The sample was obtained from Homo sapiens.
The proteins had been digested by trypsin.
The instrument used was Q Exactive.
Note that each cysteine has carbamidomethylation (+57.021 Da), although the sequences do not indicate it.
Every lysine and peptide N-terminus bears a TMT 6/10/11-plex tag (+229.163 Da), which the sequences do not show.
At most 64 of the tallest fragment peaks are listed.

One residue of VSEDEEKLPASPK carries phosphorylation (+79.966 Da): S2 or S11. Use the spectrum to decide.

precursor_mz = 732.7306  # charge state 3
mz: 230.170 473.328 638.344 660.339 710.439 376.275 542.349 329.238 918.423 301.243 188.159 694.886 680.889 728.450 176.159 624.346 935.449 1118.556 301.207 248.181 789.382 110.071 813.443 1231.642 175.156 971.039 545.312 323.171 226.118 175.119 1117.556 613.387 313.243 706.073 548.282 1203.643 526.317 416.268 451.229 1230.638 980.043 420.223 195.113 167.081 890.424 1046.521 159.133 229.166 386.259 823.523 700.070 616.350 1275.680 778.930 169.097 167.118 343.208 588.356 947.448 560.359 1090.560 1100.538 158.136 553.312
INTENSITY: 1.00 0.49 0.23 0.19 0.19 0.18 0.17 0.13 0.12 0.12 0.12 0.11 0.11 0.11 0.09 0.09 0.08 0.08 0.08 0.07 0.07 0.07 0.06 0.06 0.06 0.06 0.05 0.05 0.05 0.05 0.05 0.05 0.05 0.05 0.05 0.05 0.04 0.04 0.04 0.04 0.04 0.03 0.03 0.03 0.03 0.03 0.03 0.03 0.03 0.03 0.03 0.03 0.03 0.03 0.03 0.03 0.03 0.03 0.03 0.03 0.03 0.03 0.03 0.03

The modification is located at S11, i.e. VSEDEEKLPAS[+79.9663]PK. Ion evidence (b7^2 at 638.344, b4 at 660.339 and b6 at 918.423) fits S11, not S2.

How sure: very strong
Peak identities: y1 376.275, y2 473.328, b1 329.238, b2 416.268, b3 545.312, b4 660.339, b5 789.382, b6 918.423, b7 1275.680, b7^2 638.344, b8^2 694.886, b10^2 778.930, y3-H3PO4 542.349, y4-H3PO4 613.387, y5-H3PO4 710.439, y6-H3PO4 823.523, b11-H3PO4^2 813.443, a1 301.243, a6 890.424, p-H3PO4^3 700.070, internal-PA 169.097, internal-EEK 616.350, cleaved tag 230.170